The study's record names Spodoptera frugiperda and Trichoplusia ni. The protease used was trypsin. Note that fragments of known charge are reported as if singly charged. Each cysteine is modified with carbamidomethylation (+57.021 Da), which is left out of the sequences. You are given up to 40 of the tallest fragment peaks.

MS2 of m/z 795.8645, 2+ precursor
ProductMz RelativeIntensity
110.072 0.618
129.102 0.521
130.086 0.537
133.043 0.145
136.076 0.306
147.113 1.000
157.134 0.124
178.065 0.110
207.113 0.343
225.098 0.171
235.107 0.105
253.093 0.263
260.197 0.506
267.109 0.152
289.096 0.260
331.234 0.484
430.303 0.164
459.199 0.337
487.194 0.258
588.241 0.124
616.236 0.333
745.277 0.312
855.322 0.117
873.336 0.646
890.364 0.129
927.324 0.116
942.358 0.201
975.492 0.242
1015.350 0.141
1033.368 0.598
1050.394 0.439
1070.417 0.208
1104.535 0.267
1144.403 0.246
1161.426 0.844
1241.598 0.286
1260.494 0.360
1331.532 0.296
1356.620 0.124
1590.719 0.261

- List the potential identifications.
  - AYDHEEQCQVAIK (99%)

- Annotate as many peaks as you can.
  110.072 H immonium, 129.102 y1-H2O, 130.086 y1-NH3, 133.043 C(cam) immonium, 136.076 Y immonium, 147.113 y1, 207.113 a2, 225.098 internal DH-CO, 235.107 b2, 253.093 internal DH, 260.197 y2, 267.109 internal HE, 289.096 internal QC, 331.234 y3, 430.303 y4, 459.199 a4, 487.194 b4, 588.241 a5, 616.236 b5, 745.277 b6, 855.322 b7-H2O, 873.336 b7, 975.492 y8, 1015.350 b8-H2O, 1033.368 b8, 1104.535 y9, 1144.403 b9-NH3, 1161.426 b9, 1241.598 y10, 1260.494 b10, 1331.532 b11, 1356.620 y11, 1590.719 p